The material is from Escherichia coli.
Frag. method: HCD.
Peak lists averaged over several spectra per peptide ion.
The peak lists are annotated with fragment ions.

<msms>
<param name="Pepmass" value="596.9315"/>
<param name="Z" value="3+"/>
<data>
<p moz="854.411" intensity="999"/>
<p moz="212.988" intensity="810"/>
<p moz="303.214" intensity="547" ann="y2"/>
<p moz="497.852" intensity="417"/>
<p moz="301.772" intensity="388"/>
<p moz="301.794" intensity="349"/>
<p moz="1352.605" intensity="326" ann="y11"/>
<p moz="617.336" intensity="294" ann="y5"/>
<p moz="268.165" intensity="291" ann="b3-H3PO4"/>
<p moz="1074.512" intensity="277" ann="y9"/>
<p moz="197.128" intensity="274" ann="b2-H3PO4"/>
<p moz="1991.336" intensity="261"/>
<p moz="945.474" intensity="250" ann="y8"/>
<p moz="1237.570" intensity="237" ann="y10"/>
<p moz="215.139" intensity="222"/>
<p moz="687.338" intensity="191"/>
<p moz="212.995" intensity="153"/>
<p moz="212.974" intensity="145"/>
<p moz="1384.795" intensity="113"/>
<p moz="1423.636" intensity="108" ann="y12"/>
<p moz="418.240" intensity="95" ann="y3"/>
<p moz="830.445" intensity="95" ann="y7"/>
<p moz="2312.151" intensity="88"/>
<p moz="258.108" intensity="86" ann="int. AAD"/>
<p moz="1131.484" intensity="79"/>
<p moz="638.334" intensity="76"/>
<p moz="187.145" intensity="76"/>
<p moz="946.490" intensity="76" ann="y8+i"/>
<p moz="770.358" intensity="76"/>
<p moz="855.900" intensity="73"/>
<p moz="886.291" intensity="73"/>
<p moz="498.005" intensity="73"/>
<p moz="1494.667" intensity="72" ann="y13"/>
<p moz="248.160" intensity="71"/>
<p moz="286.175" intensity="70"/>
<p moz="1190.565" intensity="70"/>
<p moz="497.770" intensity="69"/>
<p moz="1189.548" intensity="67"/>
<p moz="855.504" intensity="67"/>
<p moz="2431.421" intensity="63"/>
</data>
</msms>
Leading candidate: LT[+79.9663]AADYEDNVAQDKR
Conf.: 0.75
Competing matches: LTAADY[+79.9663]EDNVAQDKR (0.20)
Taxon: Escherichia coli